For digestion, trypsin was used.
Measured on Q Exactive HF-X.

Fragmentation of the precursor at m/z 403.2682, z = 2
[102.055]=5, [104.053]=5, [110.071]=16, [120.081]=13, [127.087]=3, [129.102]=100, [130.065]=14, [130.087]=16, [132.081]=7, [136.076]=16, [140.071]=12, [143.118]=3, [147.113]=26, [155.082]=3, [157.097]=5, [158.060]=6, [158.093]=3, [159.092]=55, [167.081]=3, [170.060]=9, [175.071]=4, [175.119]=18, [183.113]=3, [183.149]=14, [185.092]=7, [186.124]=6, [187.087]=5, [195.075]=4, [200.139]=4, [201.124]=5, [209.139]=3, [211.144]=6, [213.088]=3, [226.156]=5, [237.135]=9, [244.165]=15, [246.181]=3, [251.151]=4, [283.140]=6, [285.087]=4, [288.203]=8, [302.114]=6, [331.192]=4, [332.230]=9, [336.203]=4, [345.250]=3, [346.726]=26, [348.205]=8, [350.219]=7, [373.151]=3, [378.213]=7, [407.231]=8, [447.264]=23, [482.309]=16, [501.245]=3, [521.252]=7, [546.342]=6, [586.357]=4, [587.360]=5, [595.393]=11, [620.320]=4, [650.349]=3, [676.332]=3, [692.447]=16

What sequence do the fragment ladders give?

With a charge of 2+, the precursor at m/z 403.2682 amounts to 804.522 Da as a neutral molecule.

The y ions, taken from the C-terminus, build up from water plus a proton (19.018):
y1 147.113: +128.095 = K
y2 246.181: +99.068 = V
y3 345.250: +99.069 = V
y4 482.309: +137.059 = H
y5 595.393: +113.084 = L/I
y6 692.447: +97.054 = P
Remaining mass between the last y ion and MH+: 113.08 = L/I

We match the spectrum to LPIHVVK, calculated mass 804.522 Da. The steps do not tell L from I, so the letters chosen there are not shown by the ladders.

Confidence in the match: confident
Ions assigned: 147.113 y1 | 246.181 y2 | 345.250 y3 | 482.309 y4 | 595.393 y5 | 692.447 y6 | 346.726 y6^2 | 211.144 b2 | 129.102 y1-18 | 130.087 y1-17 | 183.149 a2 | 336.203 int(HVV) | 348.205 int(PIH) | 350.219 int(IHV) | 546.342 int(PIHVV) | 110.071 imm. H